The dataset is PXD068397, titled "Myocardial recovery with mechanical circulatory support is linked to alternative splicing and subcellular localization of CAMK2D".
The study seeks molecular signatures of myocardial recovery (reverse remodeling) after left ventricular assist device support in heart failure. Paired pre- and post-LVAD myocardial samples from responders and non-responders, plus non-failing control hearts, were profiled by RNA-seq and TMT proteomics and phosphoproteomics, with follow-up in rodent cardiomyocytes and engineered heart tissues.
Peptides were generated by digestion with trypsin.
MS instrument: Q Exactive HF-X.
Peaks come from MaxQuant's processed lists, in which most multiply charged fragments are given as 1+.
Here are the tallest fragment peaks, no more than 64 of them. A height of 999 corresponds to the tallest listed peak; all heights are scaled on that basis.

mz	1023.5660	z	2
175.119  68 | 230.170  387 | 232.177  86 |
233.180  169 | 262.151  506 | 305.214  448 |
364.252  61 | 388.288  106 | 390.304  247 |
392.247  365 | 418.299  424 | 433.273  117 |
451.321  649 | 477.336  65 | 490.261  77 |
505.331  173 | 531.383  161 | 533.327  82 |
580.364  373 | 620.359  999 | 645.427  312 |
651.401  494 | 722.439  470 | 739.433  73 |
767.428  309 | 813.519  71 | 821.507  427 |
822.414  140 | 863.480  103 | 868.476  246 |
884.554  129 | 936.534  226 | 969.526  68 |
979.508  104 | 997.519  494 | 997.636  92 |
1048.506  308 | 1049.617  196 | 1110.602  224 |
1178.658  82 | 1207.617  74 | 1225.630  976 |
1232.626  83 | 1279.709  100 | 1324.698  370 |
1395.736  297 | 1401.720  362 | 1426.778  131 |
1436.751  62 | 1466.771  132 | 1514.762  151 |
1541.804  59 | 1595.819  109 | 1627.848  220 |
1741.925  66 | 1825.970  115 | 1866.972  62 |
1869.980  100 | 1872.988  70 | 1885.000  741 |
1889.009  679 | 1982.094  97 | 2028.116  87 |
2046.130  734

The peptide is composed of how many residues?
13 residues long.

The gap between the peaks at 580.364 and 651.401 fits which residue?
It works out to 71.037, which fits alanine (A) (residue mass 71.037).

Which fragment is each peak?
y1 at 451.321, y2 at 580.364, y3 at 651.401, y4 at 722.439, y5 at 821.507, y6 at 936.534, y7 at 1049.617, y8 at 1178.658, y9 at 1279.709, y10 at 1426.778, y11 at 1541.804, b1 at 392.247, b2 at 505.331, b3 at 620.359, b4 at 767.428, b5 at 868.476, b6 at 997.519, b7 at 1110.602, b8 at 1225.630, b9 at 1324.698, b10 at 1395.736, b11 at 1466.771, b12 at 1595.819, b6-H2O at 979.508, b8-H2O at 1207.617, a1 at 364.252, a2 at 477.336, a4 at 739.433, a6 at 969.526, parent at 2046.130, whole tag at 305.214

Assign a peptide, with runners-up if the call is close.
[TMTpro]-SLDFTELDVAAEK[TMTpro] (confidence 99%)

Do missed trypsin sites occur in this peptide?
None present.